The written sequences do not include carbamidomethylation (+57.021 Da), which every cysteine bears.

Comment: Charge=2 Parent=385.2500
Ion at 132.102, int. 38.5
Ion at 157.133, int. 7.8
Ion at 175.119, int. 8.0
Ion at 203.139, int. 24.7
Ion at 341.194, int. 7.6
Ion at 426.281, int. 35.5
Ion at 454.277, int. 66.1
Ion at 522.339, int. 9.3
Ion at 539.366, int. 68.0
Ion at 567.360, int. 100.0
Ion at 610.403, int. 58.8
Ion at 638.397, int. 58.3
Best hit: RPSILAL
ID confidence: 98%
Modifications: none; Elemental formula: C35H64N10O9; Error: -0.4 ppm; Backbone bonds with an ion: 4 of 6; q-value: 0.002; Measured neutral mass: 768.485 Da; Peptide ends: one end was not made by the enzyme; Order not fixed by the main ion series: R1-S3
Peak annotations: y1+ = 132.102, y2+ = 203.139, b3+ = 341.194, b4+ = 454.277, b5+ = 567.360, b6+ = 638.397, a4+ = 426.281, a5+ = 539.366, a6+ = 610.403

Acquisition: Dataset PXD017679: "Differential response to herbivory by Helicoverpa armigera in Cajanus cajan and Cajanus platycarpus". Organism of origin: Cajanus cajan. Experimental condition: material: leaf. Digestion was done with trypsin. The instrument used was Q Exactive HF.